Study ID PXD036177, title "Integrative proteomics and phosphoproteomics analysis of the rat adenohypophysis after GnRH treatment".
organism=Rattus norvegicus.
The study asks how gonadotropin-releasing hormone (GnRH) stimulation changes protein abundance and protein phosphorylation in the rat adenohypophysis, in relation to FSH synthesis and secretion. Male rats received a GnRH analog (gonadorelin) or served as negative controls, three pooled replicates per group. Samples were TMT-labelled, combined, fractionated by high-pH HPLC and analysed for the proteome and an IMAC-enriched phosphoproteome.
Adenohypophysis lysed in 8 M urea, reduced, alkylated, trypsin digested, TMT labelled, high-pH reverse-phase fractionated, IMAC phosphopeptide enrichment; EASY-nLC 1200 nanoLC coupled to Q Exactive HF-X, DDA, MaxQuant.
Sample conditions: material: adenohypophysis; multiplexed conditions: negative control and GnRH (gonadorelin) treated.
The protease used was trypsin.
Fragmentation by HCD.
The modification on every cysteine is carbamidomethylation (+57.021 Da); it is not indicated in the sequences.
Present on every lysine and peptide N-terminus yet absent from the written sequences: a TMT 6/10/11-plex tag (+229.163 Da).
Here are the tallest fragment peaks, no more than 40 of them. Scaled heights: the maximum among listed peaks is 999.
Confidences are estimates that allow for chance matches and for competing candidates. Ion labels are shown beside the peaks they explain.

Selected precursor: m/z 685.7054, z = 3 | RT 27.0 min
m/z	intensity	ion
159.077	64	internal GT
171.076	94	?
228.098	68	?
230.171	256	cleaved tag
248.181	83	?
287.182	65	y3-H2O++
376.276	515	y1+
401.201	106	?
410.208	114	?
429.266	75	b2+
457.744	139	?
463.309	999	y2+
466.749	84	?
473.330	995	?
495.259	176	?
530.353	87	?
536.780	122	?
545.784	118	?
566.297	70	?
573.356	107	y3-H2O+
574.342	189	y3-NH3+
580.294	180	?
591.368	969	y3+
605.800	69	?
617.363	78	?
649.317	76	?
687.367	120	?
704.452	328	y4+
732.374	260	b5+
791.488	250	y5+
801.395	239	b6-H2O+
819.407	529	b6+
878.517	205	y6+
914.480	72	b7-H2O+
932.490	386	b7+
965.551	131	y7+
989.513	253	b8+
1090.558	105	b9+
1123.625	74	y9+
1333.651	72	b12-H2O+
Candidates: {"AQSTDSLGTSSSLQSK": "99%"}
Elemental formula: C79[13C]8H149N21[15N]2O33; Calculated monoisotopic mass: 2054.0897 Da; Intensity explained: 69%; Cleavages seen: 12 of 15; Species: Rattus norvegicus; Residues the ladder does not order: A1-Q2, S3-D5